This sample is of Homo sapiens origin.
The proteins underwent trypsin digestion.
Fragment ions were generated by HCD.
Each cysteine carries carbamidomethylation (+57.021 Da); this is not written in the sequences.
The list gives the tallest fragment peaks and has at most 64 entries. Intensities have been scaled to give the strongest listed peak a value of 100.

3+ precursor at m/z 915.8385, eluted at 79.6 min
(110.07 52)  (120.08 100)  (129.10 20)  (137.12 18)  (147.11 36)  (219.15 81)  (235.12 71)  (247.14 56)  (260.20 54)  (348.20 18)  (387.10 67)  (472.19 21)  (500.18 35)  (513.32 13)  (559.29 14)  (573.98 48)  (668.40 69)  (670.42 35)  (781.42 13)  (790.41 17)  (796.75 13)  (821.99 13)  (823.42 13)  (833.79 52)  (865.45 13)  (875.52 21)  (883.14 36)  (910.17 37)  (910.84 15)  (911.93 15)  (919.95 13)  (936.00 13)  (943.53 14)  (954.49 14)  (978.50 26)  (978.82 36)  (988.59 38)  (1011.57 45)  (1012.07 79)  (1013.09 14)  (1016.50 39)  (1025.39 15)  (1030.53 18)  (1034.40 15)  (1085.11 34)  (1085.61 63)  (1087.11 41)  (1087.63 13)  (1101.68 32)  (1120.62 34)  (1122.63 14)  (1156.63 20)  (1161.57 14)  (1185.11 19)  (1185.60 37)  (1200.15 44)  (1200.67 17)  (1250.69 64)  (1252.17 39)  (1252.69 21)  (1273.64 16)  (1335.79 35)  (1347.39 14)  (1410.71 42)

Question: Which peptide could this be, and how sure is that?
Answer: VFTSAAFHELGLHPHLISTINTVLK (firm)

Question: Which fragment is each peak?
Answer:
ion	m/z
Imm-H	110.07
Imm-F	120.08
y1-H2O	129.10
y1	147.11
a2	219.15
HP internal	235.12
b2	247.14
y2	260.20
b3	348.20
b6-H2O	559.29
y12 2+	668.40
y6-NH3	670.42
y15 2+	821.99
y23 3+	833.79
y8	875.52
precursor-NH3 3+	910.17
b17 2+	936.00
y9	988.59
y18 2+	1011.57
y19 2+	1085.11
y19 2+ isotope	1085.61
y10	1101.68
y20 2+	1120.62
b22-H2O 2+	1185.11
b22-NH3 2+	1185.60
b12	1273.64
y12	1335.79
b13	1410.71